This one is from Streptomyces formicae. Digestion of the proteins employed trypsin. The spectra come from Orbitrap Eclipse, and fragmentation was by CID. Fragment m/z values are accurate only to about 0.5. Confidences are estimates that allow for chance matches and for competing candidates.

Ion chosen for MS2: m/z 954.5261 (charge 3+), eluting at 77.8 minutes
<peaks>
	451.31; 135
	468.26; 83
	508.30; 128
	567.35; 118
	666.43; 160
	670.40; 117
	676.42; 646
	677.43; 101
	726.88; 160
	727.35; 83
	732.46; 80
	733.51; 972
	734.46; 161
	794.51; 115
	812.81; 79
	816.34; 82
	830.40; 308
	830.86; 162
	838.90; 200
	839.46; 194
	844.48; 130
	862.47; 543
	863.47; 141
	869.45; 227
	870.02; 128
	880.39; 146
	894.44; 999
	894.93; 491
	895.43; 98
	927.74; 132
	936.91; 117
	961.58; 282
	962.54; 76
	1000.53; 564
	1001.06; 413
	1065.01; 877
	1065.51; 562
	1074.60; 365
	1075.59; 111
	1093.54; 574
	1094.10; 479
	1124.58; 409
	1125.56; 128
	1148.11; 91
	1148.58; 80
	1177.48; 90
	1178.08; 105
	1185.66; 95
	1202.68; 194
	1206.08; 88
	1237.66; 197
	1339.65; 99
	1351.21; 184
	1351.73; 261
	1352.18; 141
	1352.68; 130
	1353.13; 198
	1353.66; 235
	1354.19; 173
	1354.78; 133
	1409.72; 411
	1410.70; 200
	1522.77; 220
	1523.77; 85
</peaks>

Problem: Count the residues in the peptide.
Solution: Peptide length = 21 residues.

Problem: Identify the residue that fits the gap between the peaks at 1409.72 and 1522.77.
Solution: The distance between the peaks is 113.05, which fits the residue mass of leucine or isoleucine (L/I), 113.08.

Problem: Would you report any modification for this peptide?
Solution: Yes, the peptide is modified: a TMTpro tag on the N-terminus and a TMTpro tag on K21.

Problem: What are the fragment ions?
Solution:
b(13) 2+	894.44
y(5)	733.51
b(16) 2+	1065.01
y(4)	676.42
b(17) 2+	1093.54
b(15) 2+	1000.53
y(6)	862.47
b(10)	1409.72
b(7)	1124.58
y(8)	1074.60
b(12) 2+	830.40
y(7)	961.58
y(14) 2+	869.45
b(11)	1522.77
b(10) 13C	1410.70
b(8)	1237.66
y(9)	1202.68
y(5) 13C	734.46
b(3)	666.43
y(11) 2+	726.88
y(6) 13C	863.47
y(1)	451.31
y(6)-H2O	844.48
b(7) 13C	1125.56
y(2)	508.30
b(2)	567.35
y(10) 2+	670.40
b(4)	794.51
y(8) 13C	1075.59
b(19) 2+	1178.08
y(4) 13C	677.43
y(10)	1339.65
y(9)-NH3	1185.66
y(19) 2+	1148.11
b(20) 2+	1206.08
b(11) 13C	1523.77
b(1)	468.26
y(13) 2+	812.81
y(7) 13C	962.54

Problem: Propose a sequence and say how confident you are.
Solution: (tmtpro)-YVVQNTDIGDLHQIVEGPAGK(tmtpro)
Match probability: 0.99

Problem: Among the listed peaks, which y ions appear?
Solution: y1, y2, y4, y5, y6, y7, y8, y9, y10, y11, y13, y14 and y19.

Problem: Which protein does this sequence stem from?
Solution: Hydrogenase expression protein HypF (KY5_5548, A0A291QGB9), residues 362 to 382.

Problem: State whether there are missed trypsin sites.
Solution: No missed cleavages.